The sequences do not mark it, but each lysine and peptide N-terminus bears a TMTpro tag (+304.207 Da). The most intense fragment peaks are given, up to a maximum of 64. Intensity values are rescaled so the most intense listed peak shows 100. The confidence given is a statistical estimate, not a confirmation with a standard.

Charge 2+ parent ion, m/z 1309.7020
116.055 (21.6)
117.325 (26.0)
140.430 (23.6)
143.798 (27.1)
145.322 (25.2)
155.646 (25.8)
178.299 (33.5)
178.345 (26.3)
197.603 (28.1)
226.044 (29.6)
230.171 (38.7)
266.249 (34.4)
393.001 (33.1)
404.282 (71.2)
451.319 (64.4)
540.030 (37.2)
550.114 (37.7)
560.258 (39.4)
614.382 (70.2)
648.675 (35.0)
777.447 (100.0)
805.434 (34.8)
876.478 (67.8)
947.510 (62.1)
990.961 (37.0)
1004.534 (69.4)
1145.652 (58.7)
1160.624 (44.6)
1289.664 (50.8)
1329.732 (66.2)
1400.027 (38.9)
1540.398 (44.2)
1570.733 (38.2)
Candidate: VSAENAAGVGEPSPATVYYK
ID confidence: confident
Monoisotopic mass: 2617.3885 Da
Precursor mass error: +0.4 ppm
Bonds covered: 11 of 19
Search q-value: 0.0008
Protein match: Titin (Ttn, A2ASS6)
Protein positions: 25682-25701
Species: Mus musculus
Measured neutral mass: 2617.389 Da
Order not shown by the fragments: S2-N5, V9-G10, P12-S13, P14-V17
Fragment matches: 404.282 b1 | 451.319 y1 | 614.382 y2 | 777.447 y3 | 805.434 b5 | 876.478 b6 | 947.510 b7 | 1004.534 b8 | 1145.652 y7 | 1160.624 b10 | 1289.664 b11 | 1329.732 y9

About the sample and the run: Species: Mus musculus. Conditions of this sample: strain: C57BL/6J; genotype: wild type; mixed in run: ages 6, 15, 24 and 30 months. Enzymatic digestion was performed using trypsin. Mass spectrometer used: Orbitrap Fusion Lumos.